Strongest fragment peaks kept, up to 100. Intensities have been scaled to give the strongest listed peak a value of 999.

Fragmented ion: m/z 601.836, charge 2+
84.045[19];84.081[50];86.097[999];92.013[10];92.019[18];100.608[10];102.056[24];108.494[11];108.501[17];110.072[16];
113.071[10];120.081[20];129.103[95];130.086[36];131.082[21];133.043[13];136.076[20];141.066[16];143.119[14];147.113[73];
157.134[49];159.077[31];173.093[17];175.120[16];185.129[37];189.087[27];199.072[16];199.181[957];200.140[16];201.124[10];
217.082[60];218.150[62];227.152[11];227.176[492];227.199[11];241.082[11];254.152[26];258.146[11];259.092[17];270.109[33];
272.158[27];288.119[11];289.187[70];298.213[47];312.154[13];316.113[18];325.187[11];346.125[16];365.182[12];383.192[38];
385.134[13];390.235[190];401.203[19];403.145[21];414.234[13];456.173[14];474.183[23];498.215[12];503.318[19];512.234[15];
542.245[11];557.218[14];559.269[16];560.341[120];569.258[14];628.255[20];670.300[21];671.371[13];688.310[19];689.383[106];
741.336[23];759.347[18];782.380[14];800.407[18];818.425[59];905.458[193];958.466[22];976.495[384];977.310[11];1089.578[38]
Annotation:
| m/z | ion |
|---|---|
| 147.113 | y1 |
| 218.150 | y2 |
| 289.187 | y3 |
| 390.235 | y4 |
| 503.318 | y5 |
| 560.341 | y6 |
| 689.383 | y7 |
| 818.425 | y8 |
| 905.458 | y9 |
| 976.495 | y10 |
| 1089.578 | y11 |
| 227.176 | b2 |
| 298.213 | b3 |
| 129.103 | y1-18 |
| 130.086 | y1-17 |
| 200.140 | y2-18 |
| 201.124 | y2-17 |
| 272.158 | y3-17 |
| 671.371 | y7-18 |
| 401.203 | y8-17^2 |
| 199.181 | a2 |
| 131.082 | internal AS-28 |
| 141.066 | internal AS-18 |
| 157.134 | internal LA-28 |
| 159.077 | internal AS |
| 173.093 | internal TA |
| 185.129 | internal LA |
| 189.087 | internal SE-28 |
| 199.072 | internal SE-18 |
| 217.082 | internal SE |
| 241.082 | internal EE-18 |
| 259.092 | internal EE |
| 270.109 | internal ASE-18 |
| 288.119 | internal ASE |
| 316.113 | internal EEG |
| 346.125 | internal SEE |
| 403.145 | internal SEEG |
| 84.045 | imm. E-18 |
| 84.081 | imm. K-17 |
| 86.097 | imm. L/I |
| 102.056 | imm. E |
Candidate: LLASEEGITAAK
Certainty: 99%
Elemental formula: C52H91N13O19
Calculated monoisotopic mass: 1201.6554 Da
Explained intensity: 88%
Cleavages seen: 11 of 11
Measured neutral mass: 1201.657 Da
Order not shown by the fragments: none

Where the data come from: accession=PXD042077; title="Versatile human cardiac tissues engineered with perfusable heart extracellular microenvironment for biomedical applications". Sample: Sus scrofa domesticus. Proteins were digested with trypsin. Mass spectrometer Q Exactive HF, fragmentation HCD.